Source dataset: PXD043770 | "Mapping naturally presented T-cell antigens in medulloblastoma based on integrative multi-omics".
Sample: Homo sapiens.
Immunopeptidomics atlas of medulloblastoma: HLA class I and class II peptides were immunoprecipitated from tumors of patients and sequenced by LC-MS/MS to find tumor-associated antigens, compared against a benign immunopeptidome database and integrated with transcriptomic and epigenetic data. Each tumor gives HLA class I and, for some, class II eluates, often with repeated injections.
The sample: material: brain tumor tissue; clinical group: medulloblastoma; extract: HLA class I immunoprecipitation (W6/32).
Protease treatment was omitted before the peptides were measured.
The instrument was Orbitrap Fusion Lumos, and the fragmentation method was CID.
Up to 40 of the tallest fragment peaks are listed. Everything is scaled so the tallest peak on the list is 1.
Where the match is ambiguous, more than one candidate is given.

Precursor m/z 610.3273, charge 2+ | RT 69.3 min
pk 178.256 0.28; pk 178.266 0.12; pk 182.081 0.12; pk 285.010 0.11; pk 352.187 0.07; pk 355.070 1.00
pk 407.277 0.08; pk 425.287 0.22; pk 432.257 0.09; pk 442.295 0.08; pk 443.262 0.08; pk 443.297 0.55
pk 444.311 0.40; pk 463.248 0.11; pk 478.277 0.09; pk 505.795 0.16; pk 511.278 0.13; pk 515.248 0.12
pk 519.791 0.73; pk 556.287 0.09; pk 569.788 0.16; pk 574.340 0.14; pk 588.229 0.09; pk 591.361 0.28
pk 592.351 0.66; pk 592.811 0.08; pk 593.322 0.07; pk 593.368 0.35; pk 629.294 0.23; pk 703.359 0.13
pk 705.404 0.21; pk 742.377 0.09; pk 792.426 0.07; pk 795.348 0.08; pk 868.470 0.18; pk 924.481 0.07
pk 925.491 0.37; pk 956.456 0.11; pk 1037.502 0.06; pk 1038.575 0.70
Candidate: HNLLLNYGLY (almost certain)
Modified residues: none | Elemental formula: C58H86N14O15 | Matched intensity: 41% | Bond coverage: 6 of 9 | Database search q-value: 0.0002 | Precursor neutral mass: 1218.640 Da | Order not fixed by the main ion series: H1-L4
Peak assignments: 182.081 is y1, 352.187 is y3, 463.248 is b8++, 478.277 is b4, 511.278 is b9-NH3++, 515.248 is y4, 519.791 is b9++, 574.340 is b5-NH3, 591.361 is b5, 629.294 is y5, 705.404 is b6, 742.377 is y6, 868.470 is b7, 925.491 is b8, 1038.575 is b9